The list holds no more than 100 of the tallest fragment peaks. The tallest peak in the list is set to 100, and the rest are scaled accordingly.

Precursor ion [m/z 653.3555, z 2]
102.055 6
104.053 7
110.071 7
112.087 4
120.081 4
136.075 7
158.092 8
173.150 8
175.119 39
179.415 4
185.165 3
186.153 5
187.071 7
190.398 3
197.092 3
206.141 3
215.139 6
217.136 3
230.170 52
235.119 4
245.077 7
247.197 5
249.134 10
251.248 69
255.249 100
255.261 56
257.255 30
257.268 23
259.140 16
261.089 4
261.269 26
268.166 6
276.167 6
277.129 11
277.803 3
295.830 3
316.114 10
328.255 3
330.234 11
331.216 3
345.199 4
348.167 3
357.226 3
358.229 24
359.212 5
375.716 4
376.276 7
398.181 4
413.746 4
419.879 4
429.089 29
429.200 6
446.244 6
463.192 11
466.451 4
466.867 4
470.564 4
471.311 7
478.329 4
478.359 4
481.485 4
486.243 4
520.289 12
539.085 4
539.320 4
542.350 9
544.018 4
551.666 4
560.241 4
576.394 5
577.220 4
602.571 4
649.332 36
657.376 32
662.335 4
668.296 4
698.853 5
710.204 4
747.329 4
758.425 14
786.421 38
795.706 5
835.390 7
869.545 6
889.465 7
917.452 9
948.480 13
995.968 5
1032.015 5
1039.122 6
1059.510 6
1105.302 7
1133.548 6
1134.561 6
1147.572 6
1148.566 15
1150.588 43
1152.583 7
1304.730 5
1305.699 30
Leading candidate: (tmt)-QLADEMLTR
Probability correct: 99%
Not ruled out: n/a
Modifications: a TMT 6/10/11-plex tag on the N-terminus
Calculated mass: 1304.6961 Da
Precursor mass error: +0.2 ppm
Share of listed intensity explained: 36%
Backbone bonds with an ion: 8 of 8
Order not fixed by the main ion series: none
Peak annotations: imm. E at 102.055; imm. M at 104.053; imm. R-NH3 at 112.087; y1-NH3 at 158.092; y1 at 175.119; cleaved tag at 230.170; y2-NH3 at 259.140; y2 at 276.167; internal ADE at 316.114; a1 at 330.234; b1 at 358.229; internal LADE at 429.200; b2 at 471.311; y4 at 520.289; b3 at 542.350; y5 at 649.332; b4 at 657.376; y6-NH3 at 747.329; a5 at 758.425; b5 at 786.421; y7 at 835.390; a6 at 889.465; b6 at 917.452; y8 at 948.480; parent at 1305.699

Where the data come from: Source organism: Cyprinodon variegatus. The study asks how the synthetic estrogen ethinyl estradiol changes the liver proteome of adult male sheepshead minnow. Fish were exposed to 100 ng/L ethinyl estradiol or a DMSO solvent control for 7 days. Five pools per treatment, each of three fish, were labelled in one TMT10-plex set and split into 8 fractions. Recorded for this sample: run type: fraction series; material: liver; sex: male; TMT mix: 5 ethinyl estradiol 100 ng/L pools and 5 solvent control (DMSO) pools; time: 7 days exposure. Proteolysis: trypsin. MS instrument: LTQ Orbitrap Elite.